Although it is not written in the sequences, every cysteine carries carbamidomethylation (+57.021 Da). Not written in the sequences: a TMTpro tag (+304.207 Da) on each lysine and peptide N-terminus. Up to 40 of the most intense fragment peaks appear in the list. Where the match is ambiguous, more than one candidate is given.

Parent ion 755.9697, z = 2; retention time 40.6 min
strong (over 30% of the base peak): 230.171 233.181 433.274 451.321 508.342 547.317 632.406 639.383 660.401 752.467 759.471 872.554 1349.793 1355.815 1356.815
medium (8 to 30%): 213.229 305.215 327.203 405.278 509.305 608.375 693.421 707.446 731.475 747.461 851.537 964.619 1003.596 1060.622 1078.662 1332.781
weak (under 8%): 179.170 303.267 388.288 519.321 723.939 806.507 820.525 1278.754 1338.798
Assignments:
- 305.215: intact tag
- 327.203: int NLV
- 405.278: a1
- 433.274: b1
- 451.321: y1
- 508.342: y2
- 519.321: a2
- 547.317: b2
- 632.406: a3
- 639.383: y3
- 660.401: b3
- 731.475: a4
- 747.461: parent-NH3^2
- 752.467: y4
- 759.471: b4
- 851.537: y5
- 872.554: b5
- 964.619: y6
- 1003.596: b6
- 1060.622: b7
- 1078.662: y7
Proposed peptide: QNLVIMGK
Confidence: 99%
Mods: only the fixed ones
Molecular formula: C55[13C]14H121N13[15N]4O17S
Calculated monoisotopic mass: 1509.9198 Da
Source protein: Dihydrofolate reductase (DHFR, P00374)
Neutral mass: 1509.925 Da
Order not shown by the fragments: none

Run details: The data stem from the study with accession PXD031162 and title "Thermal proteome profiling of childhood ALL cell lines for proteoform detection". organism=Homo sapiens. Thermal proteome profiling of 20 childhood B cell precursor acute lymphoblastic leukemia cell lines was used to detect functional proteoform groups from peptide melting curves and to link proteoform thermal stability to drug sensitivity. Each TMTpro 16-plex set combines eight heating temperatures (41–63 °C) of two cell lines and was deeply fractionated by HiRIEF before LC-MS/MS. Sample details: material: cells; health: childhood B cell precursor acute lymphoblastic leukemia; extract: soluble protein after heat treatment; fraction: 57. Digestion enzyme: trypsin. Spectra from Q Exactive HF, fragmentation method HCD.